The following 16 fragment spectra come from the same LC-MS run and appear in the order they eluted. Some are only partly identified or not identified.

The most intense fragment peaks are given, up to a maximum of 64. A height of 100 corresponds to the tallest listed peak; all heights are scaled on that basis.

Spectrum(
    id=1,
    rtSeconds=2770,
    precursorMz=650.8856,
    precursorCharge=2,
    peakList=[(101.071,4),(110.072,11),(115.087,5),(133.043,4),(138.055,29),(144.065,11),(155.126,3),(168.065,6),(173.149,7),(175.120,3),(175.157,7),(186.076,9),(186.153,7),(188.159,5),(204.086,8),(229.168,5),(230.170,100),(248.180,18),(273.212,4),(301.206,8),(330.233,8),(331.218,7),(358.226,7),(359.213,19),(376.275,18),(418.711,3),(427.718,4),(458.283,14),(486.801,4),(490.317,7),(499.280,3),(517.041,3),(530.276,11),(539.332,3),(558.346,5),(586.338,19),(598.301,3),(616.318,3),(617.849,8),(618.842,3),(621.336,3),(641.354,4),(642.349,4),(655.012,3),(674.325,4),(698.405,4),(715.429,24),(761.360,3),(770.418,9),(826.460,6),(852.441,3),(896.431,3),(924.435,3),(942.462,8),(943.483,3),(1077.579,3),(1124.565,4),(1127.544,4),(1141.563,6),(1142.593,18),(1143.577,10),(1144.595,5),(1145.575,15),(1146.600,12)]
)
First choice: (+229.16)-EVQPQNK(+229.16)
Est. probability: 0.95
Close rivals: n/a
PTMs: a TMT 6/10/11-plex tag on the N-terminus and a TMT 6/10/11-plex tag on K7; Formula: C51[13C]8H99N13[15N]2O17; Error: +1.1 ppm; Explained intensity: 40%; Organism: Equus caballus
Peak identities: 101.07: Q immonium, 230.17: intact tag, 331.22: a1, 359.21: b1, 376.28: y1, 458.28: b2, 490.32: y2, 558.35: a3, 586.34: b3, 698.41: y4-NH3, 715.43: y4, 826.46: y5-NH3

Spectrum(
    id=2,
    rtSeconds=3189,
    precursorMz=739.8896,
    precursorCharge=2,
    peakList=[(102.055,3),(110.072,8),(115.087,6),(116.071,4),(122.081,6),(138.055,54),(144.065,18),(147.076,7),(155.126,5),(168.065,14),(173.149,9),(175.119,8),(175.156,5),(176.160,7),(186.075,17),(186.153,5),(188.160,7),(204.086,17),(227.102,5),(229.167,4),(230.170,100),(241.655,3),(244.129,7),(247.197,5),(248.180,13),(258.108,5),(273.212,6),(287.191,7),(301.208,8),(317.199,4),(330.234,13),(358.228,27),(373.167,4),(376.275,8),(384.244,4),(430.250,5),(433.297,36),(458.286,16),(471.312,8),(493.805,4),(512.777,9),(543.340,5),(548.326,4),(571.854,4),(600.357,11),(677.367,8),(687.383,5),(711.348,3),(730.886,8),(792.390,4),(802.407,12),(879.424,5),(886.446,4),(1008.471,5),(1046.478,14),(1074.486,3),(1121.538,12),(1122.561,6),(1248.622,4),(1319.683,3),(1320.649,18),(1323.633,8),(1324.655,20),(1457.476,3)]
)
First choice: (+229.16)-QLESDEDGK(+229.16)
Est. probability: 0.99
Close rivals: n/a
PTMs: a TMT 6/10/11-plex tag on the N-terminus and a TMT 6/10/11-plex tag on K9; Formula: C56[13C]8H105N13[15N]2O24; Error: -1.3 ppm; Explained intensity: 42%
Peak identities: 102.06: E immonium, 230.17: intact tag, 330.23: a1, 358.23: b1, 376.28: y1, 433.30: y2, 471.31: b2, 548.33: y3, 600.36: b3, 677.37: y4, 687.38: b4, 730.89: p-H2O(2+), 792.39: y5, 802.41: b5, 879.42: y6, 1008.47: y7, 1046.48: b7, 1121.54: y8

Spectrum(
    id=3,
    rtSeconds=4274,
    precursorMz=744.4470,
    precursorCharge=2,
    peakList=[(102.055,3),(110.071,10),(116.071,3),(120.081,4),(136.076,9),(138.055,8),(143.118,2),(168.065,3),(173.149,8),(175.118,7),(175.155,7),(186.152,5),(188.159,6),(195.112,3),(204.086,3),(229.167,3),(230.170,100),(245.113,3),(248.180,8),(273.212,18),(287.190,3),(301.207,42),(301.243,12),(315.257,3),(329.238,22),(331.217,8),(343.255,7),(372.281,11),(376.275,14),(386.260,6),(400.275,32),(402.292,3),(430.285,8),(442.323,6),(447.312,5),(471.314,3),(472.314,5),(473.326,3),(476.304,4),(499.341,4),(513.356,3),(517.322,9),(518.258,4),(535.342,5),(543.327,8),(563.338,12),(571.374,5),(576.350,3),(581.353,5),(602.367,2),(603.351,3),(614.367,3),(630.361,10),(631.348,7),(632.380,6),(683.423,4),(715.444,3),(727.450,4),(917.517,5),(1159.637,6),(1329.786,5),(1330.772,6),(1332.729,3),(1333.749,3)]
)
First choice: (+229.16)-VLEGGNLEAK(+229.16)
Est. probability: 0.99
Close rivals: n/a
PTMs: a TMT 6/10/11-plex tag on the N-terminus and a TMT 6/10/11-plex tag on K10; Formula: C60[13C]8H116N14[15N]2O20; Error: +2.3 ppm; Explained intensity: 35%; Organism: Equus caballus
Peak identities: 102.06: E immonium, 230.17: intact tag, 301.24: a1, 329.24: b1, 376.28: y1, 430.29: y2-NH3, 442.32: b2, 447.31: y2, 571.37: b3, 576.35: y3, 917.52: y7, 1159.64: y9

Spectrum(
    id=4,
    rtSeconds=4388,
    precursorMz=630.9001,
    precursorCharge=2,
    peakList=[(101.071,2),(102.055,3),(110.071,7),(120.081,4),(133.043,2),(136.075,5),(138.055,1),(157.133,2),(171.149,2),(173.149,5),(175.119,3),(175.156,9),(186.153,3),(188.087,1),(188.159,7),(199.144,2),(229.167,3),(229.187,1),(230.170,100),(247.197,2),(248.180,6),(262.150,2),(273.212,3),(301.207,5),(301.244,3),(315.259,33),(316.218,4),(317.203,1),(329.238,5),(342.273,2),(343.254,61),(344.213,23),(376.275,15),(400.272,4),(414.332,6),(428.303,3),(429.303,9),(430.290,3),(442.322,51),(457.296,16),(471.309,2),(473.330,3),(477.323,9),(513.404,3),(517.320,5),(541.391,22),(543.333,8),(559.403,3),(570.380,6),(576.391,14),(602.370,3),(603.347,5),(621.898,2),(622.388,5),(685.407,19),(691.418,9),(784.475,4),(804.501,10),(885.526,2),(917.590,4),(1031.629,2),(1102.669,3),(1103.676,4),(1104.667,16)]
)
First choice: (+229.16)-NIIDVTK(+229.16)
Est. probability: 0.99
Close rivals: n/a
PTMs: a TMT 6/10/11-plex tag on the N-terminus and a TMT 6/10/11-plex tag on K7; Formula: C51[13C]8H103N11[15N]2O16; Error: +0.1 ppm; Explained intensity: 43%; Organism: Equus caballus
Peak identities: 230.17: intact tag, 316.22: a1, 344.21: b1, 376.28: y1, 429.30: a2, 457.30: b2, 477.32: y2, 570.38: b3, 576.39: y3, 621.90: p-H2O(2+), 622.39: p-NH3(2+), 685.41: b4, 691.42: y4, 784.48: b5, 804.50: y5, 885.53: b6, 917.59: y6

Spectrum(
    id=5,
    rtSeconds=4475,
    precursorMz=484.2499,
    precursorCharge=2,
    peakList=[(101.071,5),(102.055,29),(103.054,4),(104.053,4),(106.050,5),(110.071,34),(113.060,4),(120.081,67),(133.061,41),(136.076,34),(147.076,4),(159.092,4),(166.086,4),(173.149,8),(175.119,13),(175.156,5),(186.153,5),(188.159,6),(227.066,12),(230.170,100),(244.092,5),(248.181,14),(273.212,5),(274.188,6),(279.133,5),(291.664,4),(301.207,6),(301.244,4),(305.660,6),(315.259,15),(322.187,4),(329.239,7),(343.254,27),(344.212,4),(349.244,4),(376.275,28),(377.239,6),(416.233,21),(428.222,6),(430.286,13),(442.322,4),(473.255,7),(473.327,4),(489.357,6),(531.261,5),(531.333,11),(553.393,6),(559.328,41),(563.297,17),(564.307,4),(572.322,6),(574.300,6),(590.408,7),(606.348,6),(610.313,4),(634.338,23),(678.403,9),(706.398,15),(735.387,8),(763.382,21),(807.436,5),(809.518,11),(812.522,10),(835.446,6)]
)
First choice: (+229.16)-ADFAEVS
Est. probability: 0.80
Close rivals: other, probability 0.20
Peak identities: 102.06: E immonium, 106.05: y1, 120.08: F immonium, 230.17: intact tag, 273.21: a1, 301.21: b1, 416.23: b2, 563.30: b3, 606.35: a4, 634.34: b4, 735.39: a5, 763.38: b5

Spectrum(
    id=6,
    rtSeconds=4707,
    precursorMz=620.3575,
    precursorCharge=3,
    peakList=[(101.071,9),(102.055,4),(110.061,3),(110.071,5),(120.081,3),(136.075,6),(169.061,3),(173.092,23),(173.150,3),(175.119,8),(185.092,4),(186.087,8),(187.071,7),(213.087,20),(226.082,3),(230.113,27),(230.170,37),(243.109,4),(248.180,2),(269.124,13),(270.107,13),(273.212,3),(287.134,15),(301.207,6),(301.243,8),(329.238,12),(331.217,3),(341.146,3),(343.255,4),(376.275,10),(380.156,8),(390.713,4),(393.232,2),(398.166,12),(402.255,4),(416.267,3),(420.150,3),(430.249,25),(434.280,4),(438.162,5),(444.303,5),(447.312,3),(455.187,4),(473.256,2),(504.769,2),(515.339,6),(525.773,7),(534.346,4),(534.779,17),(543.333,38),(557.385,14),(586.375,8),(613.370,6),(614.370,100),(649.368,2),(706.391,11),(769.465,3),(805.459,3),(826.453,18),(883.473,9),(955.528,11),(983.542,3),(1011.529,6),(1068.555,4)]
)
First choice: (+229.16)-TILPDGEVVGDSAK(+229.16)
Est. probability: 0.90
Close rivals: n/a
PTMs: a TMT 6/10/11-plex tag on the N-terminus and a TMT 6/10/11-plex tag on K14; Formula: C76[13C]8H141N17[15N]2O27; Error: +2.9 ppm; Explained intensity: 18%; Organism: Equus caballus
Peak identities: 102.06: E immonium, 230.17: intact tag, 331.22: b1, 376.28: y1, 444.30: b2, 447.31: y2, 534.35: y3, 557.39: b3, 649.37: y4, 706.39: y5, 769.47: b5, 805.46: y6, 955.53: b7

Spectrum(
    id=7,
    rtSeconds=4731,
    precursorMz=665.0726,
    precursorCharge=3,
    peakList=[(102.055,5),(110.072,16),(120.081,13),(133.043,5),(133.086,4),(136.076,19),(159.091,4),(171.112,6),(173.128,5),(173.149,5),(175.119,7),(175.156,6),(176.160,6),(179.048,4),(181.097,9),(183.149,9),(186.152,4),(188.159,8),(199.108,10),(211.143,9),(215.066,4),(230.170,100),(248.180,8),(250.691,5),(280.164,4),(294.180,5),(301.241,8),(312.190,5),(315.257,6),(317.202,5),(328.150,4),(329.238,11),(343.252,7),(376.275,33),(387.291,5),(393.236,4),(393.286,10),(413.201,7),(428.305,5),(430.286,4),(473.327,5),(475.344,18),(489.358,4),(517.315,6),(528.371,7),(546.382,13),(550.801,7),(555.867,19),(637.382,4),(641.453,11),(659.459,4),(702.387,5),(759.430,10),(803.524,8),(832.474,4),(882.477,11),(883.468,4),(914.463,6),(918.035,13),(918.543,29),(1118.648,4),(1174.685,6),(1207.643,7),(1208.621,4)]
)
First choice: (+229.16)-VVK(+229.16)PLDYEDVK(+229.16) via the M+1 peak
Est. probability: 0.99
Close rivals: n/a
PTMs: a TMT 6/10/11-plex tag on the N-terminus, a TMT 6/10/11-plex tag on K3 and a TMT 6/10/11-plex tag on K11; Formula: C84[13C]12H157N16[15N]3O25; Explained intensity: 43%; Organism: Equus caballus
Peak identities: 102.06: E immonium, 136.08: Y immonium, 230.17: intact tag, 301.24: a1, 329.24: b1, 376.28: y1, 393.29: b3(2+), 428.31: b2, 475.34: y2, 555.87: b6(2+), 702.39: y4-NH3, 759.43: b9(2+), 882.48: y5, 1207.64: y8

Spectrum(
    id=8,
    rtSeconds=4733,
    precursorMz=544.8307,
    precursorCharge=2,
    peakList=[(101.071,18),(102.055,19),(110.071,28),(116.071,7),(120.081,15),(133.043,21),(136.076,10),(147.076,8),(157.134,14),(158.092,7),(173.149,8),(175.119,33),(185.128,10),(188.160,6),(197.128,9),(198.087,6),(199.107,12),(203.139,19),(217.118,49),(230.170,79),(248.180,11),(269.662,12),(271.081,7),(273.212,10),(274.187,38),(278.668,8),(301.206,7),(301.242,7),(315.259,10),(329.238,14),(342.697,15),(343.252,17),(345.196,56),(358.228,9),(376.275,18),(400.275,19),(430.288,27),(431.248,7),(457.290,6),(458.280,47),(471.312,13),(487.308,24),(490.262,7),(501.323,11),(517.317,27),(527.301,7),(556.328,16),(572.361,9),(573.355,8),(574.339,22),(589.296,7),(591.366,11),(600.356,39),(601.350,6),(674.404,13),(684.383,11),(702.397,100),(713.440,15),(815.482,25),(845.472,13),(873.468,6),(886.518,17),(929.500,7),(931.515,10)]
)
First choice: (+229.16)-SAVSLQPR via the M+2 peak
Est. probability: 0.55
Close rivals: other, probability 0.45
Peak identities: 101.07: Q immonium, 158.09: y1-NH3, 175.12: y1, 230.17: intact tag, 487.31: b3, 556.33: b4-H2O, 574.34: b4, 815.48: b6

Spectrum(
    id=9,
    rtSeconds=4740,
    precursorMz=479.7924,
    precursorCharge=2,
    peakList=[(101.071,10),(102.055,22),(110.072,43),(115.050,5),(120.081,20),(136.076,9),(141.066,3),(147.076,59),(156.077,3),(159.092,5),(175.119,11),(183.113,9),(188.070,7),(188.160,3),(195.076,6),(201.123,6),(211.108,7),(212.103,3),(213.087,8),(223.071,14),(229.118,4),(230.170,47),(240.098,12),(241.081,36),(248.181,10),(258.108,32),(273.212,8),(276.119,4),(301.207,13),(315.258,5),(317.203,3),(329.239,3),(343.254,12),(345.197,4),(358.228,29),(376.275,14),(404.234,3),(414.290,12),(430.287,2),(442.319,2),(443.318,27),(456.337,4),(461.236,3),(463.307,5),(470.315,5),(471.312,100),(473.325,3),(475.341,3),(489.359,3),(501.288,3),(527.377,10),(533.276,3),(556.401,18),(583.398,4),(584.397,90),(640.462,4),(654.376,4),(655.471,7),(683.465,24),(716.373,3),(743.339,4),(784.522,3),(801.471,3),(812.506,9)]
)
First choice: (+229.16)-AGLLVEQ
Est. probability: 0.95
Close rivals: n/a
PTMs: a TMT 6/10/11-plex tag on the N-terminus; Formula: C40[13C]4H76N9[15N]O13; Error: +0.5 ppm; Explained intensity: 61%; Organism: Equus caballus
Peak identities: 101.07: Q immonium, 102.06: E immonium, 147.08: y1, 201.12: VE-CO internal, 211.11: VE-H2O internal, 229.12: VE internal, 230.17: intact tag, 258.11: y2-H2O, 273.21: a1, 276.12: y2, 301.21: b1, 358.23: b2, 443.32: a3, 471.31: b3, 556.40: a4, 584.40: b4, 655.47: a5, 683.47: b5, 812.51: b6

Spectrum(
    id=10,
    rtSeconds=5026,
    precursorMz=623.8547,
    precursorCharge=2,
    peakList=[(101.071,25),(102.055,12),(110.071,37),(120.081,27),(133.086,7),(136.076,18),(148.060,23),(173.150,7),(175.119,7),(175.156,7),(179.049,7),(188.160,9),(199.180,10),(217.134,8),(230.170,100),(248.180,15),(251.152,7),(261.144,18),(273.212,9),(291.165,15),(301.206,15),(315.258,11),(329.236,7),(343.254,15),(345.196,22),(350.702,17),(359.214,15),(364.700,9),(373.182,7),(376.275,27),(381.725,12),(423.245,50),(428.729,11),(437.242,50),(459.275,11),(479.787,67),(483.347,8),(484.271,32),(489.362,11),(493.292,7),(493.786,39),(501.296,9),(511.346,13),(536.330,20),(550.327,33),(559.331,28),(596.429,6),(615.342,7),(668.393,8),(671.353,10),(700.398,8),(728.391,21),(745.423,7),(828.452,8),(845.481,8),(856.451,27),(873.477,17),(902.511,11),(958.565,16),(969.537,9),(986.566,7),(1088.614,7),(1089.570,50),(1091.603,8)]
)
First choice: (+229.16)-DRPFQLLE
Est. probability: 0.99
Close rivals: n/a
PTMs: a TMT 6/10/11-plex tag on the N-terminus; Formula: C54[13C]4H92N13[15N]O16; Error: +2.3 ppm; Explained intensity: 47%
Peak identities: 101.07: Q immonium, 102.06: E immonium, 120.08: F immonium, 148.06: y1, 230.17: intact tag, 261.14: y2, 345.20: b1, 364.70: b4-NH3(2+), 428.73: b5-NH3(2+), 437.24: b5(2+), 484.27: b2-NH3, 493.79: b6(2+), 501.30: b2, 550.33: b7(2+), 615.34: p-NH3(2+), 728.39: b4-NH3, 745.42: b4, 845.48: a5, 856.45: b5-NH3, 873.48: b5, 902.51: y7, 958.57: a6, 969.54: b6-NH3, 986.57: b6

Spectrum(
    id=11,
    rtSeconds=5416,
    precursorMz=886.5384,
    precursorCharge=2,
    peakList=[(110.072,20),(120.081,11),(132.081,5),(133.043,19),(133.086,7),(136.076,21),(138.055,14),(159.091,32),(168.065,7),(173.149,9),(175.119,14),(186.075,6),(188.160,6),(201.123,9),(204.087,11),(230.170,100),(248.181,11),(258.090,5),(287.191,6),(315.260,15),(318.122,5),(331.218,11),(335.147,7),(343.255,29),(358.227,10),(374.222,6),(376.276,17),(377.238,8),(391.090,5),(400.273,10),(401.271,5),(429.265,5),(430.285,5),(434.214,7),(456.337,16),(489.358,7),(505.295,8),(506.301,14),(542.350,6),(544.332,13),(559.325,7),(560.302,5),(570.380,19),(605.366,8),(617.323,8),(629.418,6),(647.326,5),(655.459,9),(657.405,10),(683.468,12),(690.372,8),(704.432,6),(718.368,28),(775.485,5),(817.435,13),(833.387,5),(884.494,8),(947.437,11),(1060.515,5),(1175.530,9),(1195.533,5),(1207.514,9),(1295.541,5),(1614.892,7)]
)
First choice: (+229.16)-AGALNLDITGQLK(+229.16)
Est. probability: 0.90
Close rivals: n/a
PTMs: a TMT 6/10/11-plex tag on the N-terminus and a TMT 6/10/11-plex tag on K13; Formula: C73[13C]8H140N18[15N]2O23; Error: +0.7 ppm; Explained intensity: 24%; Organism: Equus caballus
Peak identities: 230.17: intact tag, 358.23: b2, 376.28: y1, 401.27: a3, 429.27: b3, 489.36: y2, 542.35: b4, 657.41: y4-NH3, 775.49: y5, 884.49: b7

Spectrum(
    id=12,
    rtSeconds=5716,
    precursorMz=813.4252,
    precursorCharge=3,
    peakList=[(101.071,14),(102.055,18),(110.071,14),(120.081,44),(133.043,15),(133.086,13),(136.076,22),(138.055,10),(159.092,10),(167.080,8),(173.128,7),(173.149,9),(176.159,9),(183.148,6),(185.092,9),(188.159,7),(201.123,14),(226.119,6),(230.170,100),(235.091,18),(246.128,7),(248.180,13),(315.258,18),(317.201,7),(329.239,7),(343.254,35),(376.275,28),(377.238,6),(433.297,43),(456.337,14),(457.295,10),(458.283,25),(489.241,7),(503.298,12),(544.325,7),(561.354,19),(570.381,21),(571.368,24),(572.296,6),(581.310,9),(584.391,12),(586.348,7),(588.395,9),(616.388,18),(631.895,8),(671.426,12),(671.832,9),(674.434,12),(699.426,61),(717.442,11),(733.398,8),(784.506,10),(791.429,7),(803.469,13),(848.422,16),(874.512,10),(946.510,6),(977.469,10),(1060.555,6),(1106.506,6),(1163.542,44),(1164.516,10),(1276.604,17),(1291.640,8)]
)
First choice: (+229.16)-NLLFNDN(+0.98)TEC(+57.02)LAELQGK(+229.16)
Est. probability: 0.65
Close rivals: (+229.16)-NLLFNDNTEC(+57.02)LAELQGK(+229.16) via the M+1 peak, probability 0.20; other, probability 0.15
A deamidated peptide is hard to tell from a heavier isotope of the unmodified one.
Organism: Equus caballus
Peak identities, taking the likeliest candidate: 101.07: Q immonium, 102.06: E immonium, 120.08: F immonium, 133.04: C(cam) immonium, 230.17: intact tag, 376.28: y1, 433.30: y2, 457.30: b2, 544.33: y3-NH3, 561.35: y3, 570.38: b3, 674.43: y4, 699.43: b4-H2O, 717.44: b4, 803.47: y5, 874.51: y6, 946.51: b6, 1291.64: b9

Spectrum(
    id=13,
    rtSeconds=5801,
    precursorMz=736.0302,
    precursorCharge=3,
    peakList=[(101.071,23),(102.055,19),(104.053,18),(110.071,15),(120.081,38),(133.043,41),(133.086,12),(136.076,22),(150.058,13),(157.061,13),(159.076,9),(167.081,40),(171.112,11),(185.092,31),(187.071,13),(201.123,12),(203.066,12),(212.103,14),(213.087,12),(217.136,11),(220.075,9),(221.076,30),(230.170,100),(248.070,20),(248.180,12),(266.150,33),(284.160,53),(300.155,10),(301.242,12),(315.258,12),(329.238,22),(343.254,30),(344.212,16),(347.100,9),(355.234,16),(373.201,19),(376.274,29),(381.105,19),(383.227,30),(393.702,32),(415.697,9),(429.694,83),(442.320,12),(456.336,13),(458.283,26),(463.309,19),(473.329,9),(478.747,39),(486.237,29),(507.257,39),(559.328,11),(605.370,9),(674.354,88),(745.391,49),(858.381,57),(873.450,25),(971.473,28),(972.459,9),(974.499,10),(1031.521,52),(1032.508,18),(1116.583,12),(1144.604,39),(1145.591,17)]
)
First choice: (+229.16)-VETDAQTGLPSVVLGEC(+57.02)SD
Est. probability: 0.99
Close rivals: n/a
PTMs: a TMT 6/10/11-plex tag on the N-terminus and carbamidomethylation on C17; Formula: C89[13C]4H153N22[15N]O36S; Error: +0.6 ppm; Explained intensity: 45%
Peak identities: 101.07: Q immonium, 102.06: E immonium, 133.04: C(cam) immonium, 203.07: y2-H2O, 221.08: y2, 230.17: intact tag, 266.15: PSV-H2O internal, 284.16: PSV internal, 300.16: LGE internal, 301.24: a1, 329.24: b1, 347.10: GEC(+57.02) internal, 381.11: y3, 383.23: PSVV internal, 458.28: b2, 559.33: b3, 674.35: b4, 745.39: b5, 873.45: b6, 974.50: b7, 1031.52: b8, 1144.60: b9

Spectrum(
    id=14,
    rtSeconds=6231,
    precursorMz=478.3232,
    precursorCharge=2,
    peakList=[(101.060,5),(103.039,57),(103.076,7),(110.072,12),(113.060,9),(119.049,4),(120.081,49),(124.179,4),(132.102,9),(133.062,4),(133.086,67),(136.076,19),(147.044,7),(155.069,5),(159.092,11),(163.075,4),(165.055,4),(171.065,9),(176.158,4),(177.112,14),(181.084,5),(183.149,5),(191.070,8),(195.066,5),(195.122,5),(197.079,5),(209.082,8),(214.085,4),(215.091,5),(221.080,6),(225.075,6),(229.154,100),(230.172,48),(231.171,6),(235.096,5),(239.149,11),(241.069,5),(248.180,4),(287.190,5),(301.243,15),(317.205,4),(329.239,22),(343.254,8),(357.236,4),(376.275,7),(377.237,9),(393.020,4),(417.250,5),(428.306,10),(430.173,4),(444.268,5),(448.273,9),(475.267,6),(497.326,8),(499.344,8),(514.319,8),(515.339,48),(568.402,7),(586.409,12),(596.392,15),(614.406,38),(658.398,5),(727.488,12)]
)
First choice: (+229.16)-VVSVLPI
Est. probability: 0.98
Close rivals: n/a
PTMs: a TMT 6/10/11-plex tag on the N-terminus; Formula: C43[13C]4H83N8[15N]O11; Error: +0.2 ppm; Explained intensity: 41%; Organism: Equus caballus
Peak identities: 132.10: y1, 229.15: y2, 230.17: intact tag, 301.24: a1, 329.24: b1, 428.31: b2, 497.33: b3-H2O, 515.34: b3, 586.41: a4, 596.39: b4-H2O, 614.41: b4, 727.49: b5

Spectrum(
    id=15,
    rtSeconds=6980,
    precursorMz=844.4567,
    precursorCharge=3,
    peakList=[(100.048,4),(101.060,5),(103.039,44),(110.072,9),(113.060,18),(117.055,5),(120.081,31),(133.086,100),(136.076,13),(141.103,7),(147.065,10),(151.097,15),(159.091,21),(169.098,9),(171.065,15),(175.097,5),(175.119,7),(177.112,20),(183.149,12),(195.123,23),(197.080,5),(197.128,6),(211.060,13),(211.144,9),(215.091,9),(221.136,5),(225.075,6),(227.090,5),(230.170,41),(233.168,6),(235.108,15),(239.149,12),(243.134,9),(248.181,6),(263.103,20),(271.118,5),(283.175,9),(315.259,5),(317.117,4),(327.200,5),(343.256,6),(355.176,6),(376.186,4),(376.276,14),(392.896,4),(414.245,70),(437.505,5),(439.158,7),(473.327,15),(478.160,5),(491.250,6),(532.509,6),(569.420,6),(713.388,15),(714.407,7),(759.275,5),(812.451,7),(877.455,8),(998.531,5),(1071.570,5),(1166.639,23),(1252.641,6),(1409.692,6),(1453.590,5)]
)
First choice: DFIEFNK(+229.16)EIPAWVALDPAAR
Est. probability: 0.90
Close rivals: n/a
PTMs: a TMT 6/10/11-plex tag on K7; Formula: C116[13C]4H180N27[15N]O32; Error: +2.4 ppm; Explained intensity: 34%; Organism: Equus caballus
Peak identities: 120.08: F immonium, 159.09: W immonium, 175.12: y1, 230.17: intact tag, 235.11: a2, 263.10: b2, 355.18: PAW internal, 376.19: b3, 414.25: y4, 713.39: y7, 812.45: y8, 998.53: y9, 1166.64: y11, 1252.64: b8

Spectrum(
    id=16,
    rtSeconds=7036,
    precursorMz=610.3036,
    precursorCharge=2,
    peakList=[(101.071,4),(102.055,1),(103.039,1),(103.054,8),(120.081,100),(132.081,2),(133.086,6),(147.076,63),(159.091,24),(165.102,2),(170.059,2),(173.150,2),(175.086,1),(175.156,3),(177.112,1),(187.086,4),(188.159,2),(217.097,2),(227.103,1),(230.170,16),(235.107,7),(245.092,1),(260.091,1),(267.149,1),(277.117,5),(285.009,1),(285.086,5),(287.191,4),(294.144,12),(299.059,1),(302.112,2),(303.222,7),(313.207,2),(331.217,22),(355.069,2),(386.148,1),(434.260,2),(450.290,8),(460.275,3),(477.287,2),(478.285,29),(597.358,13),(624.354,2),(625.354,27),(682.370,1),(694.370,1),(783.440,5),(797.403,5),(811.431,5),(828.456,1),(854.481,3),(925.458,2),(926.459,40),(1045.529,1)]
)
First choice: (+229.16)-TFFWDFQ
Est. probability: 0.98
Close rivals: n/a
PTMs: a TMT 6/10/11-plex tag on the N-terminus; Formula: C59[13C]4H79N10[15N]O14; Error: +1.1 ppm; Explained intensity: 82%; Organism: Equus caballus
Peak identities: 101.07: Q immonium, 120.08: F immonium, 147.08: y1, 159.09: W immonium, 230.17: intact tag, 277.12: y2-NH3, 294.14: y2, 302.11: WD internal, 303.22: a1, 331.22: b1, 450.29: a2, 460.28: b2-H2O, 478.29: b2, 597.36: a3, 625.35: b3, 783.44: a4, 811.43: b4, 926.46: b5

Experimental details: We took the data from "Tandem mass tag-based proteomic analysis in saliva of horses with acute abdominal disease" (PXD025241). Organism(s): Equus caballus. Saliva collected by Salivette; acetone precipitation, DTT reduction, iodoacetamide alkylation, trypsin digestion, TMT 6-plex labelling with pooled internal standard; nano-LC (UltiMate 3000 RSLCnano) with Q Exactive Plus MS/MS. The digestion used trypsin. Mass spectrometer: Q Exactive Plus.